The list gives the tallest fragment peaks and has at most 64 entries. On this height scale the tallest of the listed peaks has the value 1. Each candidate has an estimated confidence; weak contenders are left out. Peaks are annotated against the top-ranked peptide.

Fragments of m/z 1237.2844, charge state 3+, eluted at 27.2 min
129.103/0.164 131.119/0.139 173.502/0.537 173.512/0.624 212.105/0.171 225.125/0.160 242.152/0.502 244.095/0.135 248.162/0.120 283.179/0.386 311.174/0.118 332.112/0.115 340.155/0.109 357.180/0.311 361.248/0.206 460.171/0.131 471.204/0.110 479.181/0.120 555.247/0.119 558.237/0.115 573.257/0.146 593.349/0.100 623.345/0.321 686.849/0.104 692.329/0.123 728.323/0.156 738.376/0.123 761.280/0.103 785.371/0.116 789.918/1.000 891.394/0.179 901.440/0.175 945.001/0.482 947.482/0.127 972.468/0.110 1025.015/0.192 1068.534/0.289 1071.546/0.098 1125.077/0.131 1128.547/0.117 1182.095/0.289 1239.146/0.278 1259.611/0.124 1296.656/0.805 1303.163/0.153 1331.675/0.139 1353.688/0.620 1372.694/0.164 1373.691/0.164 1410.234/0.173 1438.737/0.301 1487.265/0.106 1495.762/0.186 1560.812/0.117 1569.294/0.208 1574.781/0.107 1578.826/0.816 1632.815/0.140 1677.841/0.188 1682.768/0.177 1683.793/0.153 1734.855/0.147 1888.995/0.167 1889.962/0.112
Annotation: y_2 248.16; y_3 361.25; y_5 623.35; y_6 738.38; y_7 901.44; y_8 972.47; y_9 1071.55; y_11 1296.66; y_14 1578.83; y_14++ 789.92; y_17 1889.00; y_17++ 945.00; y_18++ 1025.02; y_19++ 1068.53; y_20++ 1125.08; y_21++ 1182.10; y_23++ 1303.16; y_24++ 1353.69; y_25++ 1410.23; y_26++ 1438.74; y_27++ 1495.76; y_28++ 1569.29; y_31++ 1734.86; b_2 242.15; b_3 357.18; b_5 573.26; b_8 891.39; b_14 1574.78; y_1-H2O 129.10; y_14-H2O 1560.81; b_2-NH3 225.13; b_3-NH3 340.16; b_5-H2O 555.25; PN internal 212.11; QD internal 244.10; PGK internal 283.18; PNV internal 311.17; DSE internal 332.11; QDSE internal 460.17; C[Carbamidomethyl]PNV internal 471.20; DSEF internal 479.18; PNVPGK internal 593.35
Best match: IQDSEFNGITELNLSC[Carbamidomethyl]PNVPGKPQVAYDFDLTK (0.99)
Calculated mass: 3708.7981 Da; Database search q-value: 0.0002

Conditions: Material from Saccharomyces cerevisiae was analysed. Sample conditions: method: nano C18 LC, Orbitrap Fusion DDA, label-free. The enzyme used for digestion was trypsin. The data were collected using HCD fragmentation.